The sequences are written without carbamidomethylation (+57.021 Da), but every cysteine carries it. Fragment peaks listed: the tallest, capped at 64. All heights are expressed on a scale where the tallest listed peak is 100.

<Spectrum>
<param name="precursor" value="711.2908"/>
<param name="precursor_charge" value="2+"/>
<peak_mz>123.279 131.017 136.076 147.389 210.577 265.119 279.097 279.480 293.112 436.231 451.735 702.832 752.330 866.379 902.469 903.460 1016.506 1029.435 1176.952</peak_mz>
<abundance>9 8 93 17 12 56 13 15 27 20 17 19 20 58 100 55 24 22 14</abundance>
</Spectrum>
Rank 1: YDNYNSNDGFGR (0.90)
Modified residues: none; Elemental formula: C60H80N18O23; Explained intensity: 38%; Bonds covered: 5 of 11; Order taken from the database: Y1-D2, S6-D8, G9-R12
Ion assignments:
136.08 immonium Y
866.38 y8
1029.44 y9
752.33 y7
436.23 y4
279.10 b2

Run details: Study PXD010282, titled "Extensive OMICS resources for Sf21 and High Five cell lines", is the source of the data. The study covers Spodoptera frugiperda and Trichoplusia ni. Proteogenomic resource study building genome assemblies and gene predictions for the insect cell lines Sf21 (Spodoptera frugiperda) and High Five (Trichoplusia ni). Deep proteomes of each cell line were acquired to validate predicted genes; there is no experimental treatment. Experimental condition: strain: High Five; material: cells; extract: tryptic peptides, high pH reversed-phase prefractionated; method: MaxQuant Andromeda peak list, HCD FTMS. The protease here was trypsin. Processing: isotope clusters collapsed and converted to charge 1; other peaks left as measured.